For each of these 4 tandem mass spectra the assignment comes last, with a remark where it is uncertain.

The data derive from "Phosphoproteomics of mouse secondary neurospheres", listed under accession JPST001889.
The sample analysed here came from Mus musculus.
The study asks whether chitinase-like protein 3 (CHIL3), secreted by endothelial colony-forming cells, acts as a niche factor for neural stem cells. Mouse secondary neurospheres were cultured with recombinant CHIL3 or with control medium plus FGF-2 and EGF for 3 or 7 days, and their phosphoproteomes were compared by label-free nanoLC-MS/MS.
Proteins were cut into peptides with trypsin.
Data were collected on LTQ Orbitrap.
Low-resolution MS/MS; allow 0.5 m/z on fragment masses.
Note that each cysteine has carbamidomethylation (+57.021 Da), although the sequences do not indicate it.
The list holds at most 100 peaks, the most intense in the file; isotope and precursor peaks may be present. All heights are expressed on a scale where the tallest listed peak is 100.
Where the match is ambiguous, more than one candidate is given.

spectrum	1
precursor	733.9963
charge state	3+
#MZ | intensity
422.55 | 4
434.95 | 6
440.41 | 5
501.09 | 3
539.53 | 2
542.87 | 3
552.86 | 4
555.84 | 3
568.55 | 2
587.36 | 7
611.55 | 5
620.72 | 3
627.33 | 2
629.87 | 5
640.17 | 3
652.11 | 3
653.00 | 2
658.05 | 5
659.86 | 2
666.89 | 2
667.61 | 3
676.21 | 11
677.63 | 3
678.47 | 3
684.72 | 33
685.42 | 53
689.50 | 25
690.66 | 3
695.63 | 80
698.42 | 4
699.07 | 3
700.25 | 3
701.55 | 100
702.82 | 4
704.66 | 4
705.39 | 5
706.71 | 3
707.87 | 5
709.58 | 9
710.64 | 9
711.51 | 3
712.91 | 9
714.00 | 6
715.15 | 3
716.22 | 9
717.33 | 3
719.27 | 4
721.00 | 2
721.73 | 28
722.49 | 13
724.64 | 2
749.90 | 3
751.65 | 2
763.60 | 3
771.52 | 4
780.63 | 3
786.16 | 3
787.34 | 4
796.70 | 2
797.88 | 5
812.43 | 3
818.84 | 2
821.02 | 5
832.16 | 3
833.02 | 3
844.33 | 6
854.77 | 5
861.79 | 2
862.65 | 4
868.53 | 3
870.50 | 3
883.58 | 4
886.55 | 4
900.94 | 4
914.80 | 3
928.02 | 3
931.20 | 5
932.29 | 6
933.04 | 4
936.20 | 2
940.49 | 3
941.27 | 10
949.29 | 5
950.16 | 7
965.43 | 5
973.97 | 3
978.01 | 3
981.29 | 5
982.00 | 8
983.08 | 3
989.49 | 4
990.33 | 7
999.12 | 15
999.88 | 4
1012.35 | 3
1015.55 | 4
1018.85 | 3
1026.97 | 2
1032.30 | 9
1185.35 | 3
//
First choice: HTFSGVASVES(ph)SSGEAFHVGK, probability 60% or HTFSGVASVESS(ph)SGEAFHVGK, probability 20% or HTFSGVAS(ph)VESSSGEAFHVGK, probability 5% or HTFSGVASVESSS(ph)GEAFHVGK, probability 5%
Localization is not certain.
Annotation for the first candidate:
- y5, 587.36
- b20^3, 685.42
- p-H3PO4^3, 701.55
- b19^2, 999.12
- b10, 1015.55
- y20^2, 1032.30

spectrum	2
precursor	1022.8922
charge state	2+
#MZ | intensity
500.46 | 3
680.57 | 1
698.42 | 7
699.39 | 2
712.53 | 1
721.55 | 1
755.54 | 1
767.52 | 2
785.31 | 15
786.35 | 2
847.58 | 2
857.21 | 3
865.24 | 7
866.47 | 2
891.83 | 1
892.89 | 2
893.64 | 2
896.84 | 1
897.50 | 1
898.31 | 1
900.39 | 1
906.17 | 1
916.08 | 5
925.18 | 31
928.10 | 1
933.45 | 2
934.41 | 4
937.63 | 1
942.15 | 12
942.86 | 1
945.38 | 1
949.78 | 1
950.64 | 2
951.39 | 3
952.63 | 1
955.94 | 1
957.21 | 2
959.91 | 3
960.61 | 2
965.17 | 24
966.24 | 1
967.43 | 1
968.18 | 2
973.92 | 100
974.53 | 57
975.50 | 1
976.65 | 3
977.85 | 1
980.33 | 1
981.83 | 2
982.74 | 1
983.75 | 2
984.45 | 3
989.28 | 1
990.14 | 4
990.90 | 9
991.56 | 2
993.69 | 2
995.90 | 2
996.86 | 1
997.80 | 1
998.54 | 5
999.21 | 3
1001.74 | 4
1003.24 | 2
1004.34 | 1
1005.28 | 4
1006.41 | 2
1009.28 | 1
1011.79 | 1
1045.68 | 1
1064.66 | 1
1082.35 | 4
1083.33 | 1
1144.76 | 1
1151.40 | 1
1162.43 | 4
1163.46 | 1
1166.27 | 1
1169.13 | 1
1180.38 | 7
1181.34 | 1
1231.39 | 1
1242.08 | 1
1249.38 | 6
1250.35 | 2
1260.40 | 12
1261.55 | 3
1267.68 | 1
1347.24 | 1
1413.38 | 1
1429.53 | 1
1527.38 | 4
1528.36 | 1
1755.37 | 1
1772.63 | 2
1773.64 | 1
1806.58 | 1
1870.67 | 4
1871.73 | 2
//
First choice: M(ox)SCFSRPS(ph)MS(ph)PTPLDR, probability 80% or M(ox)S(ph)CFSRPS(ph)MSPTPLDR, probability 10%
Localization is not certain.
Annotation for the first candidate:
- y4, 500.46
- y6, 698.42
- y6+i, 699.39
- b6, 785.31
- b6+i, 786.35
- b8-H3PO4, 951.39
- p-H3PO4^2, 973.92
- b9-H3PO4, 1082.35
- b9-H3PO4+i, 1083.33
- b9, 1180.38
- b9+i, 1181.34
- b10-H3PO4, 1249.38
- b10-H3PO4+i, 1250.35
- y10, 1260.40
- y10+i, 1261.55
- b12-H2O, 1527.38
- b12-H2O+i, 1528.36
- b15-H3PO4, 1772.63
- b15-H3PO4+i, 1773.64
- b15, 1870.67
- b15+i, 1871.73

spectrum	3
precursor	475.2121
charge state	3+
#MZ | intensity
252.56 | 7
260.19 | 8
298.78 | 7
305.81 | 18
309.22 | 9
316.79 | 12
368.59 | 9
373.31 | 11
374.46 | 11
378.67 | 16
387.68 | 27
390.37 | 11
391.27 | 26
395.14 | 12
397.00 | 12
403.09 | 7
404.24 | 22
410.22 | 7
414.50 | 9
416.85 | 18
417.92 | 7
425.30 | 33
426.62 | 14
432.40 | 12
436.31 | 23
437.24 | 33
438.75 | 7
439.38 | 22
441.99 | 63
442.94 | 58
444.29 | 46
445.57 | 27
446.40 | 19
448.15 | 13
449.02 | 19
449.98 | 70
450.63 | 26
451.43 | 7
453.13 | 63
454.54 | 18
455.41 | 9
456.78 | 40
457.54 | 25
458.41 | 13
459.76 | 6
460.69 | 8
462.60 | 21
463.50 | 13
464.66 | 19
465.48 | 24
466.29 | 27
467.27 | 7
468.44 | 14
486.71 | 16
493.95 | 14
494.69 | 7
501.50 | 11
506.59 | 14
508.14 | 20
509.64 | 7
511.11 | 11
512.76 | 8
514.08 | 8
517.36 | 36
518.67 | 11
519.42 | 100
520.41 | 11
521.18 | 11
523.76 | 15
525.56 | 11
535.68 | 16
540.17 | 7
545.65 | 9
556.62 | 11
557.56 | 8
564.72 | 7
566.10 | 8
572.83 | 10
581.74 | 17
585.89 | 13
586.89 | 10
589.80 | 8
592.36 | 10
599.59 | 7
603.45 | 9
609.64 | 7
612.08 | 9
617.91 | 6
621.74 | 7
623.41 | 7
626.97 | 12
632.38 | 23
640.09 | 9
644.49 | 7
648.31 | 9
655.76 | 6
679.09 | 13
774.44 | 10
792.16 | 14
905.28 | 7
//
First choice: T(ph)HSEGSLLQESR, probability 55% or THS(ph)EGSLLQESR, probability 35% or THSEGS(ph)LLQESR, probability 10%
Localization is not certain.
Annotation for the first candidate:
- y6^2 or y3-H2O, 373.31
- y3, 391.27
- b7^2, 397.00
- y7^2, 416.85
- b4-H3PO4, 437.24
- b8-H2O^2, 444.29
- y8^2, 445.57
- b8^2, 453.13
- b9-H3PO4^2, 468.44
- b9^2, 517.36
- y4, 519.42
- y4+i, 520.41
- b5, 592.36
- y5, 632.38
- b8, 905.28

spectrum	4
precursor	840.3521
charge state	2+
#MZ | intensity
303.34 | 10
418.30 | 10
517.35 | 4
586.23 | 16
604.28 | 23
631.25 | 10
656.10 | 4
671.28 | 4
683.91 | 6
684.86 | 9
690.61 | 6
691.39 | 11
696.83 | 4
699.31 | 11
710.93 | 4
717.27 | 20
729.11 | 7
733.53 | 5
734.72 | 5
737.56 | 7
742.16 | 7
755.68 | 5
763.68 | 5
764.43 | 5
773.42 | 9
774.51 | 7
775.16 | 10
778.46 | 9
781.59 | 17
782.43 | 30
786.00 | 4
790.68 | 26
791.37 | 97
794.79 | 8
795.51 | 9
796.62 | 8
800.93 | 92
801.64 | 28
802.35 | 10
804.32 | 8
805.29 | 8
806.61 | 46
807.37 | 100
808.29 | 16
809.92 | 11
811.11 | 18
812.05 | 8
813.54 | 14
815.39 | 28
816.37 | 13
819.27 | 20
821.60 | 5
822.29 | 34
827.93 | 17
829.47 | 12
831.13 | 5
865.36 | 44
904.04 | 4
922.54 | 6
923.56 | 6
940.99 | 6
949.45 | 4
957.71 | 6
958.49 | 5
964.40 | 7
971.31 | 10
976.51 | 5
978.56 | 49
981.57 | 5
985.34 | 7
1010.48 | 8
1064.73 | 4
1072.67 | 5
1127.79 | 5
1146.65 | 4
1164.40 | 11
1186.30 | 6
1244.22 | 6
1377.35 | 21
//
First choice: S(ph)GSGM(ox)SVISSSSVDQR, probability 50% or SGS(ph)GM(ox)SVISSSSVDQR, probability 40% or SGSGM(ox)S(ph)VISSSSVDQR, probability 10%
Localization is not certain.
Annotation for the first candidate:
- y2, 303.34
- y3, 418.30
- y4, 517.35
- y5-H2O, 586.23
- y5 or b7-H3PO4, 604.28
- y13^2, 684.86
- y6, 691.39
- b8-H3PO4, 717.27
- y7, 778.46
- p-H3PO4^2, 791.37
- b9-H3PO4, 804.32
- b8, 815.39
- b8+i, 816.37
- y8, 865.36
- b10-H2O, 971.31
- y9, 978.56
- y11-H2O, 1146.65
- y11 or b13-H3PO4, 1164.40
- b14, 1377.35